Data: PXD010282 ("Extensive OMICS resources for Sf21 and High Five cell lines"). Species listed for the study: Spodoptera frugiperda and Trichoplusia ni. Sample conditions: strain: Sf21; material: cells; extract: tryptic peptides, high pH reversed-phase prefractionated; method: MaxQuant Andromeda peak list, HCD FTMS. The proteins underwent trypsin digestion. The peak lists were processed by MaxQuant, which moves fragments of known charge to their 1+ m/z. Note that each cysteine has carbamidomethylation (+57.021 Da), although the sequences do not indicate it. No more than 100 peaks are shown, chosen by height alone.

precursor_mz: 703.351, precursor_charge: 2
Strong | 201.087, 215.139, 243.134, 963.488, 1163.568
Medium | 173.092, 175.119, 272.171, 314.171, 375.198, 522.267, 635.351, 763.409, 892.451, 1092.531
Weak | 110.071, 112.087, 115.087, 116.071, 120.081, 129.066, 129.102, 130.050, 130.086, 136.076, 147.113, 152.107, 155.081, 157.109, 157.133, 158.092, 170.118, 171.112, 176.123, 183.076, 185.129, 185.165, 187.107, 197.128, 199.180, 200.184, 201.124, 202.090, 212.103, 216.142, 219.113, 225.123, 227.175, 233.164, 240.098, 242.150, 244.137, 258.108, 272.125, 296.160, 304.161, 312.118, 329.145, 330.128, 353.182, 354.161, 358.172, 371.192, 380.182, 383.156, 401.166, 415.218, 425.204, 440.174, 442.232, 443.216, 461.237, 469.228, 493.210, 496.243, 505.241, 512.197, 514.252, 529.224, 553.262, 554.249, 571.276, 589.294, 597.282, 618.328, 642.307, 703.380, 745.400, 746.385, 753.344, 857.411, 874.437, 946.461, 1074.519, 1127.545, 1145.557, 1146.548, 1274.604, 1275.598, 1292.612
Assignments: a(2) 215.139 | b(2) 243.134 | y(10) 1163.568 | y(8) 963.488 | int EA 201.087 | y(7) 892.451 | y(1) 175.119 | y(6) 763.409 | y(4) 522.267 | y(9) 1092.531 | b(3) 314.171 | y(5) 635.351 | y(3) 375.198 | int EA-CO 173.092 | int AEA 272.125 | int EAE-H2O 312.118 | int EA-H2O 183.076 | imm. F 120.081 | y(2) 304.161 | y(6)-NH3 746.385 | y(11) 1292.612 | b(2) isotope 244.137 | int EAE 330.128 | a(2) isotope 216.142 | y(9)-H2O 1074.519 | int AEQ 329.145 | y(7)-H2O 874.437 | int EQL 371.192 | b(4) 443.216 | int EAEA 401.166 | y(4)-NH3 505.241 | int EQ 258.108 | y(3)-NH3 358.172 | y(1)-NH3 158.092 | int EQ-H2O 240.098 | a(4) 415.218 | b(3)-H2O 296.160 | int EQL-H2O 353.182 | int EA isotope 202.090 | y(8)-NH3 946.461 | b(4)-H2O 425.204 | int QL 242.150 | y(11)-H2O 1274.604 | y(6)-H2O 745.400 | int AEQL 442.232 | y(11)-H2O isotope 1275.598 | y(1) isotope 176.123 | y(10)-NH3 1146.548 | imm. R-NH3 112.087 | b(2)-H2O 225.123 | b(7)-H2O 753.344 | y(1)-H2O 157.109 | b(5) 514.252 | int FA 219.113 | y(10)-H2O 1145.557 | y(5)-NH3 618.328 | int LFAE 461.237 | b(5)-H2O 496.243
Top candidate: LEAEAEQLFAER (high, 99%)
Modified residues: none; Elemental formula: C61H96N16O22; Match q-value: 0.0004; Precursor neutral mass: 1404.687 Da; Residues the ladder does not order: none